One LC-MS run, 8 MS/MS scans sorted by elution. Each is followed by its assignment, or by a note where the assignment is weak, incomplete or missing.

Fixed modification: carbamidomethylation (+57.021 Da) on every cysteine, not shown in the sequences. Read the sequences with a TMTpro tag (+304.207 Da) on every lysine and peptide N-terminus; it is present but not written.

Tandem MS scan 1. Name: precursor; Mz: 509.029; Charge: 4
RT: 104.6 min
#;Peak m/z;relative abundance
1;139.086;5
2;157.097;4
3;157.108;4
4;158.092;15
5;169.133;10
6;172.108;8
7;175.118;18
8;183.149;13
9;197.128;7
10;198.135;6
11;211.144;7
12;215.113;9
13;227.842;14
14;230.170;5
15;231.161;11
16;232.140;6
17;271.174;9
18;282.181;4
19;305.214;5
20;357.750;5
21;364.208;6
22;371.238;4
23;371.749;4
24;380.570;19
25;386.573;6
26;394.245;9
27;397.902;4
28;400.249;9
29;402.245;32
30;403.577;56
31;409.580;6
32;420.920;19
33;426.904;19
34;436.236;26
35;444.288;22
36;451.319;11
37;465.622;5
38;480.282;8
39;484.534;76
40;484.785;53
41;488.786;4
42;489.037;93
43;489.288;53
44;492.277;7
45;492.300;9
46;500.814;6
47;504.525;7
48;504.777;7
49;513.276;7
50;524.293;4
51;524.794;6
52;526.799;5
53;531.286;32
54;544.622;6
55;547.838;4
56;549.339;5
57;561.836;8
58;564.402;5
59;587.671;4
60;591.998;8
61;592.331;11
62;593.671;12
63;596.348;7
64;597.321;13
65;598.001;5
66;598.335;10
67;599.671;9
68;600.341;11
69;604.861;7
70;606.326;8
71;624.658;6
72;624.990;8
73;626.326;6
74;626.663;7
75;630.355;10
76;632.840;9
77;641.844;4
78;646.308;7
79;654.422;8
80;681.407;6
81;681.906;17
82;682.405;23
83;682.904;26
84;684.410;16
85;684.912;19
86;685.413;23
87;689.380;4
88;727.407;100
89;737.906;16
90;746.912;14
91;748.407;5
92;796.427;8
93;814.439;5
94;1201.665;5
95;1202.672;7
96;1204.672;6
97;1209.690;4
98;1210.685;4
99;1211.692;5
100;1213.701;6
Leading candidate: RPLAPSGRS(ph)PVEGLGR
Posterior probability: 80%
Close rivals: RPLAPS(ph)GRSPVEGLGR, probability 15%
The doubt is over which residue is modified.
Precursor neutral mass: 2032.087 Da
Identified fragments, taking the likeliest candidate: y1-H2O (157.108) | y1-NH3 (158.092) | y1 (175.118) | y2-NH3 (215.113) | b1++ (231.161) | y2 (232.140) | b2-NH3++ (271.174) | int(PLA) (282.181) | whole tag (305.214) | y7++ (364.208) | b4++ (371.749) | b8+++ (380.570) | y4 (402.245) | b9+++ (436.236) | precursor-H3PO4++++ (484.534) | precursor-H3PO4++++ isotope (484.785) | b7++ (492.300) | precursor-H2O++++ (504.525) | precursor-NH3++++ (504.777) | y5-H2O (513.276) | y5 (531.286) | b12+++ (544.622) | b8-NH3++ (561.836) | y12-H3PO4++ (597.321) | b9-H3PO4++ (604.861) | y6 (630.355) | y13-H3PO4++ (632.840) | y12++ (646.308) | b3-NH3 (654.422) | y14-H3PO4++ (689.380) | y7 (727.407) | y15-H3PO4++ (737.906) | y8-H3PO4 (796.427)

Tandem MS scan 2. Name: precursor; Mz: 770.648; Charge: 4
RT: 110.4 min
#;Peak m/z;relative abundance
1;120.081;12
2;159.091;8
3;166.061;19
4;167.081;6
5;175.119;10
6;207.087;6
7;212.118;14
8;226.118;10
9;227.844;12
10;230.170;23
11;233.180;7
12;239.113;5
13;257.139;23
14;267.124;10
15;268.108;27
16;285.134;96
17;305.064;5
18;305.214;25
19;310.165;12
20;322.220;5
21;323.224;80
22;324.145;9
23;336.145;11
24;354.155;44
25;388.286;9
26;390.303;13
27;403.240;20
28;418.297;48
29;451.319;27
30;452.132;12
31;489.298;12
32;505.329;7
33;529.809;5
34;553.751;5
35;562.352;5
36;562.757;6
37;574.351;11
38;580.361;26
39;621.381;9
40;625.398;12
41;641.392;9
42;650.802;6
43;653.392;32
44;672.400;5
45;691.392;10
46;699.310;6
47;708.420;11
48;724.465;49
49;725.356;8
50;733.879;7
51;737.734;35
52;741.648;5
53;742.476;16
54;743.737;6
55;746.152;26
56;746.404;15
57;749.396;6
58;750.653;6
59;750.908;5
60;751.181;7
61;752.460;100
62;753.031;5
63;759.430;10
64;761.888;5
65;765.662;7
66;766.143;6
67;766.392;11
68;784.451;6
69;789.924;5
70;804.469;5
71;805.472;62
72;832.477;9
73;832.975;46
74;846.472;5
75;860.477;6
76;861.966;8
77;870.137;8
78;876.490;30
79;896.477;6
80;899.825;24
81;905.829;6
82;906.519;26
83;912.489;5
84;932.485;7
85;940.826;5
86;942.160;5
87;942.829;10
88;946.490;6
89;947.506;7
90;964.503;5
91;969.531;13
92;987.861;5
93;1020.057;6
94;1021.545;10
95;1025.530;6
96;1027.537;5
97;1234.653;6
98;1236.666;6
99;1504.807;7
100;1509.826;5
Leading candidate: FHS(ph)PSTTWSPNKDTPQEK
Posterior probability: 90%
Close rivals: FHSPS(ph)TTWSPNKDTPQEK, probability 5%
The doubt is over which residue is modified.
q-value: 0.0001; Precursor neutral mass: 3078.563 Da
Identified fragments, taking the likeliest candidate: Imm-F (120.081) | Imm-W (159.091) | whole tag (305.214) | y4++ (403.240) | y1 (451.319) | y2-H2O (562.352) | b7-H2O++ (562.757) | y2 (580.361) | y3-NH3 (691.392) | b9-H2O++ (699.310) | y3 (708.420) | b13+++ (725.356) | precursor-H3PO4++++ (746.152) | precursor-H3PO4++++ isotope (746.404) | int(PNKD) (759.430) | precursor-H2O++++ (766.143) | precursor-NH3++++ (766.392) | y8++ (784.451) | y4 (805.472) | y9++ (832.975) | int(PNKDT) (860.477) | y10++ (876.490) | y5 (906.519) | y11++ (969.531) | y12++ (1020.057) | y6 (1021.545)

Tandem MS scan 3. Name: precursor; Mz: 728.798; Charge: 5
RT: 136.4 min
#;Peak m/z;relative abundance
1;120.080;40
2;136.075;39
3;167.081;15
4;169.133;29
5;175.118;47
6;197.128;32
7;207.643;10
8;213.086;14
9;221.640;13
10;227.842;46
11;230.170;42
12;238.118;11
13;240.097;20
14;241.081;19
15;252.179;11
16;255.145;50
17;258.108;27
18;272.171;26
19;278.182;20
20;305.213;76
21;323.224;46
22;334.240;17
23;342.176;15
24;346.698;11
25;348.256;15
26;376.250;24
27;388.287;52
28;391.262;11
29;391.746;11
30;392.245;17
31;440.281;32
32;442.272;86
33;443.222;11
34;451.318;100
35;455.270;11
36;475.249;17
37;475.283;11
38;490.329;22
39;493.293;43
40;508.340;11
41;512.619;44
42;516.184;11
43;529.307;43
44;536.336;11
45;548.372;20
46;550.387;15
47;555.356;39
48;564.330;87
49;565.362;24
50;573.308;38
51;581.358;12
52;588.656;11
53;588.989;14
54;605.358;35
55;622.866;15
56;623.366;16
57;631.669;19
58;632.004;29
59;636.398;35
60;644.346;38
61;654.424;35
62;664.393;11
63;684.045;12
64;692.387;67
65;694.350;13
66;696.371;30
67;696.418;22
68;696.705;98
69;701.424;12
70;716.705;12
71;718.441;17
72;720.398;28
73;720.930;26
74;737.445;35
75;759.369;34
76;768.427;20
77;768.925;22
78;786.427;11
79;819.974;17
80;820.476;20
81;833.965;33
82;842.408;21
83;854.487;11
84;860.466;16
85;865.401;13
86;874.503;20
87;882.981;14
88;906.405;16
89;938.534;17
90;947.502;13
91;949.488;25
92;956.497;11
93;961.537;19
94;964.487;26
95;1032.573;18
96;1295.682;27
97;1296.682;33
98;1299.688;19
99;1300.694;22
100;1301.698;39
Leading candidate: STAQQELDGKPAS(ph)PTPVIVASHTANK
Posterior probability: 95%
Close rivals: STAQQELDGKPASPT(ph)PVIVASHTANK, probability 5%
The doubt is over which residue is modified.
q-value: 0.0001; Precursor neutral mass: 3638.954 Da
Identified fragments, taking the likeliest candidate: whole tag (305.213) | b1 (392.245) | y1 (451.318) | b2-H2O (475.283) | b2 (493.293) | a3 (536.336) | b3 (564.330) | y2 (565.362) | int(DGK) (605.358) | y9++ (622.866) | y9++ isotope (623.366) | y3 (636.398) | a4 (664.393) | b4 (692.387) | int(LDGK) (718.441) | y11++ (720.930) | y4 (737.445) | y13++ (819.974) | y13++ isotope (820.476) | b10++ (833.965) | y14-H3PO4++ (854.487) | y5 (874.503) | y16-H3PO4++ (938.534) | b6 (949.488) | y6 (961.537) | y7 (1032.573) | b19-H2O++ (1295.682)

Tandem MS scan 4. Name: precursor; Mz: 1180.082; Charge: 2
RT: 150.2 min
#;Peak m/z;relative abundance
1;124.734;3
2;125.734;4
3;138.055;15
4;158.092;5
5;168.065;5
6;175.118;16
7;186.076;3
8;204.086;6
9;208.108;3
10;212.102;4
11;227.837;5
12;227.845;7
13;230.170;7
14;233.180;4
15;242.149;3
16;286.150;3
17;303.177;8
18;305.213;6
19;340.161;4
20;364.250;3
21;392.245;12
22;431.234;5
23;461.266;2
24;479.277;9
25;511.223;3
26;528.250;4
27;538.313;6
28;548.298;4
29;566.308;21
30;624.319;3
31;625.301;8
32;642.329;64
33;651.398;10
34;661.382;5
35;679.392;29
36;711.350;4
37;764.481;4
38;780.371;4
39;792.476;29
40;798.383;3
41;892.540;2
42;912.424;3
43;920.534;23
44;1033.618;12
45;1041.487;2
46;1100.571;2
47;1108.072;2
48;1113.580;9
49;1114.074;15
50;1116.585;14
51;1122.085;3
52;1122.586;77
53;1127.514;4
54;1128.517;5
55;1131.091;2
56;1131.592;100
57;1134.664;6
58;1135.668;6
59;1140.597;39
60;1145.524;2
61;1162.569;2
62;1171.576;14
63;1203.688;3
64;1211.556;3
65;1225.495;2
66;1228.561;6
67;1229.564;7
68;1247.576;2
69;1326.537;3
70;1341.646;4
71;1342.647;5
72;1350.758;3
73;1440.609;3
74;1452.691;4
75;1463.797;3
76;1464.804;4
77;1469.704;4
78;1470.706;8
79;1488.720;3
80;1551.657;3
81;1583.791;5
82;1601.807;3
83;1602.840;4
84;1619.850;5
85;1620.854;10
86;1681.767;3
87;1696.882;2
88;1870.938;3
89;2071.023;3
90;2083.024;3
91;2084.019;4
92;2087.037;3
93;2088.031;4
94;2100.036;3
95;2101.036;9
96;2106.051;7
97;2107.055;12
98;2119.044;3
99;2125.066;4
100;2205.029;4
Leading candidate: SSSLIQLTSQNSS(ph)PNQQR
Posterior probability: 98%
Precursor neutral mass: 2358.149 Da
Identified fragments: y1-NH3 (158.092) | y1 (175.118) | y2-NH3 (286.150) | y2 (303.177) | whole tag (305.213) | int(PNQ) (340.161) | a1 (364.250) | b1 (392.245) | y3 (431.234) | b2-H2O (461.266) | b2 (479.277) | y4-NH3 (528.250) | a3 (538.313) | b3-H2O (548.298) | b3 (566.308) | y5-NH3 (625.301) | y5 (642.329) | a4 (651.398) | b4-H2O (661.382) | b4 (679.392) | y6-H3PO4 (711.350) | a5 (764.481) | b5 (792.476) | y7-H3PO4 (798.383) | a6 (892.540) | y8-H3PO4 (912.424) | b6 (920.534) | b7 (1033.618) | y10-H3PO4 (1127.514) | y10-H3PO4 isotope (1128.517) | precursor-H3PO4++ (1131.091) | b8 (1134.664) | b8 isotope (1135.668) | b9-H2O (1203.688) | y10 (1225.495) | y11-H3PO4 (1228.561) | y11-H3PO4 isotope (1229.564) | y11 (1326.537) | y12-H3PO4 (1341.646) | y12-H3PO4 isotope (1342.647) | b11 (1463.797) | b11 isotope (1464.804) | y13-H3PO4 (1469.704) | b13-H3PO4 (1619.850)

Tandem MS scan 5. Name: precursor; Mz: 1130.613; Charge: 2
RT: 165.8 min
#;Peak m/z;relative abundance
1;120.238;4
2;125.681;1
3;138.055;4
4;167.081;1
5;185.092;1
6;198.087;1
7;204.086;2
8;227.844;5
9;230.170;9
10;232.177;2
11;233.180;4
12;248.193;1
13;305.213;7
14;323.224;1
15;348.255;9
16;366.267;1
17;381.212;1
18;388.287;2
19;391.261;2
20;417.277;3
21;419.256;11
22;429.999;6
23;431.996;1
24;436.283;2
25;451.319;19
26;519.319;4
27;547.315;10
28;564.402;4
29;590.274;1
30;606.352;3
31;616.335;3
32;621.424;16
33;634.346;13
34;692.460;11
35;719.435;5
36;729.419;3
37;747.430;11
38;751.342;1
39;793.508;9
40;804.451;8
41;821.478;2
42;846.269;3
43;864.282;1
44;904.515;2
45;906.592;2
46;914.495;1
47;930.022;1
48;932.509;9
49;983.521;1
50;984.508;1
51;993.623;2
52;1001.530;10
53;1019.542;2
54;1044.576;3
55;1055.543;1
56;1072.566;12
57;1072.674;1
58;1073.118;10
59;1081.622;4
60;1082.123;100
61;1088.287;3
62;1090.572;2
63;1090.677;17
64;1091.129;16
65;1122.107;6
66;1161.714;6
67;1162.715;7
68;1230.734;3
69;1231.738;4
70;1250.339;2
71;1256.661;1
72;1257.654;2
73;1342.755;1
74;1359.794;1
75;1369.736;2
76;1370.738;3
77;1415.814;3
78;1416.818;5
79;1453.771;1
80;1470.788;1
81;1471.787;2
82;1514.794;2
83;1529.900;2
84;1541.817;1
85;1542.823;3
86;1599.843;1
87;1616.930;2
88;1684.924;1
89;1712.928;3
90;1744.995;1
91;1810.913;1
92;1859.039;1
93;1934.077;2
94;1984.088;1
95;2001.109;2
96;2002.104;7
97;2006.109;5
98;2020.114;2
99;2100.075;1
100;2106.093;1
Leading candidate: NQSLGQS(ph)APSLTAGLK
Posterior probability: 99%
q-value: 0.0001; Precursor neutral mass: 2259.211 Da
Identified fragments: int(PS-H2O) (167.081) | int(PS) (185.092) | whole tag (305.213) | a1 (391.261) | b1 (419.256) | y1 (451.319) | a2 (519.319) | b2 (547.315) | y2 (564.402) | a3 (606.352) | b3-H2O (616.335) | y3 (621.424) | b3 (634.346) | y4 (692.460) | a4 (719.435) | b4-H2O (729.419) | b4 (747.430) | y5 (793.508) | b5 (804.451) | a6 (904.515) | y6 (906.592) | b6-H2O (914.495) | b6 (932.509) | y7 (993.623) | b7-H3PO4 (1001.530) | b8-H3PO4 (1072.566) | y8-H2O (1072.674) | precursor-H3PO4++ (1081.622) | y8 (1090.677) | precursor-NH3++ (1122.107) | y9 (1161.714) | y9 isotope (1162.715) | y10-H3PO4 (1230.734) | y10-H3PO4 isotope (1231.738) | b10-H3PO4 (1256.661) | b10-H3PO4 isotope (1257.654) | b11-H3PO4 (1369.736) | b11-H3PO4 isotope (1370.738) | y12-H3PO4 (1415.814) | y12-H3PO4 isotope (1416.818) | b12-H3PO4 (1470.788) | b12-H3PO4 isotope (1471.787) | b13-H3PO4 (1541.817)

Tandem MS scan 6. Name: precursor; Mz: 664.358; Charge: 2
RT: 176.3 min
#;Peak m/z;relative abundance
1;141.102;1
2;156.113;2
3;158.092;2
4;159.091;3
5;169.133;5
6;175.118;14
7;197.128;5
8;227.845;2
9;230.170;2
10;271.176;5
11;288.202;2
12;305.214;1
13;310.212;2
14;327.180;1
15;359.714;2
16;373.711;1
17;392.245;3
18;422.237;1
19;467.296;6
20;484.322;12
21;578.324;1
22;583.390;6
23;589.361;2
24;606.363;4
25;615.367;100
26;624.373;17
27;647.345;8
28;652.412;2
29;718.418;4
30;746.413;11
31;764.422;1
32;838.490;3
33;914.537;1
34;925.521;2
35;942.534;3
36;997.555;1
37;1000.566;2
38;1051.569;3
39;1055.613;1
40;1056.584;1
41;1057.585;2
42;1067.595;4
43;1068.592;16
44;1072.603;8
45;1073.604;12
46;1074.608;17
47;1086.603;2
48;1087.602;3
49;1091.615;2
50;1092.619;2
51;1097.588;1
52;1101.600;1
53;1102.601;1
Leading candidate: SWS(ph)VPVIR
Posterior probability: 99%
Precursor neutral mass: 1326.701 Da
Identified fragments: y1-NH3 (158.092) | Imm-W (159.091) | int(VP-CO) (169.133) | y1 (175.118) | int(VP) (197.128) | y2-NH3 (271.176) | y2 (288.202) | whole tag (305.214) | int(PVI) (310.212) | b1 (392.245) | y4-NH3 (467.296) | y4 (484.322) | b2 (578.324) | y5 (583.390) | precursor-H3PO4++ (615.367) | b3-H3PO4 (647.345) | y6-H3PO4 (652.412) | b4-H3PO4 (746.413) | y7-H3PO4 (838.490) | b6-H3PO4 (942.534) | b7-H3PO4 (1055.613)

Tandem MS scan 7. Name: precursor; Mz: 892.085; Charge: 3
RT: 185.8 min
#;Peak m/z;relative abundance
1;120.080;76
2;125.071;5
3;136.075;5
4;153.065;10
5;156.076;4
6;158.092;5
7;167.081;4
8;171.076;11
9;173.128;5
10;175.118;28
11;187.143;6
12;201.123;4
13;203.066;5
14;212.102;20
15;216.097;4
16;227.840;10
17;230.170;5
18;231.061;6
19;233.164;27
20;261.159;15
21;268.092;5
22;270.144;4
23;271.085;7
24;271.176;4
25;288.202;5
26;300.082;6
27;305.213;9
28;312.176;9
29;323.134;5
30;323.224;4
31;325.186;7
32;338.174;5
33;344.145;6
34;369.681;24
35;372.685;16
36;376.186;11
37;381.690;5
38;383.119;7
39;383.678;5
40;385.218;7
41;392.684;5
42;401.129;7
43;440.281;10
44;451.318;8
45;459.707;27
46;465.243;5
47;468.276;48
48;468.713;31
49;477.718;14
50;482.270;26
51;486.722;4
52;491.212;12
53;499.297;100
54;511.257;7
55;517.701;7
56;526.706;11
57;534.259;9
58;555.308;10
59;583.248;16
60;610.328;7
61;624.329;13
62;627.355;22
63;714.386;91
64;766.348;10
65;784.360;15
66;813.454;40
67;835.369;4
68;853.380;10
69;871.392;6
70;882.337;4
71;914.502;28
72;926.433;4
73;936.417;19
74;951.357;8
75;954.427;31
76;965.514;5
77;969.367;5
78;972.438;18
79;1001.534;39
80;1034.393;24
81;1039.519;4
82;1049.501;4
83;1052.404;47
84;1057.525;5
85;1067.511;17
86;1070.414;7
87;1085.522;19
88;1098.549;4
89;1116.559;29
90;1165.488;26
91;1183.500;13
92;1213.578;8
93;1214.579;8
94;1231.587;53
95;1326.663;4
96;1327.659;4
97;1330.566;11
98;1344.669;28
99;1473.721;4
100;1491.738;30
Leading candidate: YSS(ph)CSTIFLDDSTVSQPNLR
Posterior probability: 95%
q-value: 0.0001; Precursor neutral mass: 2673.233 Da
Identified fragments: Imm-F (120.080) | Imm-Y (136.075) | y1-NH3 (158.092) | int(TV-CO) (173.128) | y1 (175.118) | int(TV) (201.123) | int(DS) (203.066) | int(PN) (212.102) | int(SQ) (216.097) | int(DD) (231.061) | int(IF-CO) (233.164) | int(IF) (261.159) | y2-NH3 (271.176) | y2 (288.202) | whole tag (305.213) | int(PNL) (325.186) | int(LDD) (344.145) | int(FLD) (376.186) | y3-NH3 (385.218) | a1 (440.281) | b1 (468.276) | y4-NH3 (482.270) | int(FLDD) (491.212) | y4 (499.297) | b2 (555.308) | y5-NH3 (610.328) | b3-H3PO4 (624.329) | y5 (627.355) | y6 (714.386) | b4-H3PO4 (784.360) | y7 (813.454) | b5-H3PO4 (871.392) | b4 (882.337) | y8 (914.502) | b5-H2O (951.357) | b5 (969.367) | b6-H3PO4 (972.438) | y9 (1001.534) | b6-H2O (1052.404) | b6 (1070.414) | b7-H3PO4 (1085.522) | y10-H2O (1098.549) | y10 (1116.559) | b7-H2O (1165.488) | b7 (1183.500) | y11-H2O (1213.578) | y11-H2O isotope (1214.579) | y11 (1231.587) | y12-H2O (1326.663) | y12-H2O isotope (1327.659) | b8 (1330.566) | y12 (1344.669) | y13-H2O (1473.721) | y13 (1491.738)

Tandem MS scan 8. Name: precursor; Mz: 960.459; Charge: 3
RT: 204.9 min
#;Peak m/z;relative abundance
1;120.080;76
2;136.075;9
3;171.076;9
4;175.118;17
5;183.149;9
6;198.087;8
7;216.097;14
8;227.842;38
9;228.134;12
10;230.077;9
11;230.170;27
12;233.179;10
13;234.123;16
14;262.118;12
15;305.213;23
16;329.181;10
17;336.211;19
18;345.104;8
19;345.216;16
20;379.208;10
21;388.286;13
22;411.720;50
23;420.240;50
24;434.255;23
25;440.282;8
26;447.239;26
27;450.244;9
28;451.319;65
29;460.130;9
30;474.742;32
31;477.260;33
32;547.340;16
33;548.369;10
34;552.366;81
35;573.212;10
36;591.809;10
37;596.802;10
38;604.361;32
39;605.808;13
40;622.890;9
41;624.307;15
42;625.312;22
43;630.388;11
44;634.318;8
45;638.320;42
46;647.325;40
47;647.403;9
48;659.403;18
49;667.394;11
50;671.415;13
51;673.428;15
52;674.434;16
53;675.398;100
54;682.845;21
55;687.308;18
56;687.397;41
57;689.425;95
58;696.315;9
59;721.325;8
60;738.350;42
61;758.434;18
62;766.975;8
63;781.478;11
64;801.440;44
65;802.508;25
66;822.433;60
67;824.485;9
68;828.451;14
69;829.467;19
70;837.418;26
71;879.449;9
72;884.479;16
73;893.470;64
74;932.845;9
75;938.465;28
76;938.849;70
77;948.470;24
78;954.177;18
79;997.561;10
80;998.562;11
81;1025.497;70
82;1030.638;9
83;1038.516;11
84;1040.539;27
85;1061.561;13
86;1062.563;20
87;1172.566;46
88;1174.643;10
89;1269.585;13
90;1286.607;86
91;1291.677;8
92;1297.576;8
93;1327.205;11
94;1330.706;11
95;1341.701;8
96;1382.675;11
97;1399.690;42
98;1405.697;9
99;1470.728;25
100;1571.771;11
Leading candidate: ELGAM(ox)AFS(ph)TTAINFSTVNSSAGFR
Posterior probability: 80%
Close rivals: ELGAM(ox)AFST(ph)TAINFSTVNSSAGFR, probability 15%
The doubt is over which residue is modified.
Precursor neutral mass: 2878.355 Da
Identified fragments, taking the likeliest candidate: Imm-F (120.080) | y1 (175.118) | int(SAG-H2O) (198.087) | int(SAG) (216.097) | whole tag (305.213) | y3 (379.208) | b1 (434.255) | y4 (450.244) | b2 (547.340) | b3 (604.361) | y6 (624.307) | a4 (647.403) | b4 (675.398) | y7-NH3 (721.325) | y7 (738.350) | b5-CH4SO (758.434) | b5 (822.433) | b6-CH4SO (829.467) | y8 (837.418) | b6 (893.470) | y9 (938.465) | y10 (1025.497) | b7 (1040.539) | y11 (1172.566) | y12-NH3 (1269.585) | y12 (1286.607) | y13 (1399.690) | y14 (1470.728) | y15 (1571.771)
Another precursor seems to contribute: DGPLNM(ox)ILDDGGDLTNLIHTK [z=3] - y1 (451.319) | b2 (477.260) | y2 (552.366) | b4 (687.397) | y3 (689.425) | b5 (801.440) | y4 (802.508) | b6 (948.470) | b7 (1061.561) | b8 (1174.643)

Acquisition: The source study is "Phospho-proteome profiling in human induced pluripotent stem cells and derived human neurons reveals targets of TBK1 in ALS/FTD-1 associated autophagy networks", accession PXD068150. The sample analysed here came from Homo sapiens. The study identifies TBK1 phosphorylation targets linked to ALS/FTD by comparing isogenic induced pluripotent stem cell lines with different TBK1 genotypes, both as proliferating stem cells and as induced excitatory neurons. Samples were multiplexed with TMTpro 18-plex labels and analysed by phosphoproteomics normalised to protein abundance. Recorded for this sample: method: TMTpro 18-plex, Orbitrap HCD MS2. For digestion, trypsin was used. Peptide fragmentation: HCD.